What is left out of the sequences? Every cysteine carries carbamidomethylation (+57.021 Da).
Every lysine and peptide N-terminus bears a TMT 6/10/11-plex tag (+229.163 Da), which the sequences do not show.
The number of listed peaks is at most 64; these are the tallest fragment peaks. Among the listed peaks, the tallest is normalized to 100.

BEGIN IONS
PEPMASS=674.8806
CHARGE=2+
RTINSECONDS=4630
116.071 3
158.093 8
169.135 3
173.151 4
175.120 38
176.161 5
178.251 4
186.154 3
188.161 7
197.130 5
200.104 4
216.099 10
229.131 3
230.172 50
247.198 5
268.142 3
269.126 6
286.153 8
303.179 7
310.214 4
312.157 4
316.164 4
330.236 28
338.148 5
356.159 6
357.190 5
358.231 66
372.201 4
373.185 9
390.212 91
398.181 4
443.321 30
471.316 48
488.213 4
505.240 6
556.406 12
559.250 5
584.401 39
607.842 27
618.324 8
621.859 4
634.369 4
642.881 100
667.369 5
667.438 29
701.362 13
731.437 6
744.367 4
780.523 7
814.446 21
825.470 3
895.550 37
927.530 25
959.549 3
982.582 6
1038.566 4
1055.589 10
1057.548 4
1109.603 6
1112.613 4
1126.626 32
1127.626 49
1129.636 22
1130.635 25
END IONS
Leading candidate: QILM[Oxidation]LDSQR 0.99
Formula: C54[13C]4H102N15[15N]O18S
Precursor error: +6.2 ppm
Matched intensity: 71%
Organism: Desulfitobacterium hafniense
Stretches of unproven order: none
Annotated peaks: y1-NH3 = 158.09, y1 = 175.12, internal SQ = 216.10, tag ion = 230.17, y2-NH3 = 286.15, y2 = 303.18, a1 = 330.24, b1 = 358.23, y3-H2O = 372.20, y3-NH3 = 373.19, y3 = 390.21, a2 = 443.32, b2 = 471.32, y4-NH3 = 488.21, y4 = 505.24, a3 = 556.41, b3 = 584.40, y5 = 618.32, precursor-CH4SO++ = 642.88, b4-CH4SO = 667.44, y6-CH4SO = 701.36, b4 = 731.44, b5-CH4SO = 780.52, y7-CH4SO = 814.45, b6-CH4SO = 895.55, y8-CH4SO = 927.53, b6 = 959.55, b7-CH4SO = 982.58

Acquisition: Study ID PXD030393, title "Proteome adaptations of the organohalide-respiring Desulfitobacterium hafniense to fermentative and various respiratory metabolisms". Source organism: Desulfitobacterium hafniense DCB-2. The sample: strain: DCB-2; material: cells; extract: OFF-Gel peptide fraction; fraction: 07. Digested with trypsin. MS2 spectra: HCD, acquired on Orbitrap Fusion Lumos.